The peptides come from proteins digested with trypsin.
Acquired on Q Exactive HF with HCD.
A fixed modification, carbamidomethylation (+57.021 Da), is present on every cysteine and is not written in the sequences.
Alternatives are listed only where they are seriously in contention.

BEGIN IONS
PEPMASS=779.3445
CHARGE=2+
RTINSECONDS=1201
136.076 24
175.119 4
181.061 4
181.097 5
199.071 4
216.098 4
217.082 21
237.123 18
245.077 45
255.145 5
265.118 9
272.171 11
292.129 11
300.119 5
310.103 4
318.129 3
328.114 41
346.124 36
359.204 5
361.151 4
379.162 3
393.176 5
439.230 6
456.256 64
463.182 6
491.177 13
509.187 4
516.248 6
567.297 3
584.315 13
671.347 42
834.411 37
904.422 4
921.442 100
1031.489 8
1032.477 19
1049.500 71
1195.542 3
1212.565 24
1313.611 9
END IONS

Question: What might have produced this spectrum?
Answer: DETYQSYSQPSPR - almost certain, 99%

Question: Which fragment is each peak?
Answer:
imm(Y): 136.08
y1: 175.12
int(QS): 216.10
a2: 217.08
int(TY-CO): 237.12
b2: 245.08
y2-NH3: 255.15
int(TY): 265.12
y2: 272.17
int(YQ): 292.13
a3: 318.13
b3-H2O: 328.11
b3: 346.12
y3: 359.20
int(YQS-H2O): 361.15
int(YQS): 379.16
int(TYQ): 393.18
y4-NH3: 439.23
y4: 456.26
b4-H2O: 491.18
b4: 509.19
y9-H2O^2+: 516.25
y5: 584.32
y6: 671.35
y7: 834.41
y8-NH3: 904.42
y8: 921.44
y9-H2O: 1031.49
y9-NH3: 1032.48
y9: 1049.50
y10-NH3: 1195.54
y10: 1212.57
y11: 1313.61

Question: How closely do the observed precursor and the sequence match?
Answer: From the calculated m/z, 779.3444, an error of +0.1 ppm follows.

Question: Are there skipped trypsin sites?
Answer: None present.

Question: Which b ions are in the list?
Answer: b2, b3 and b4.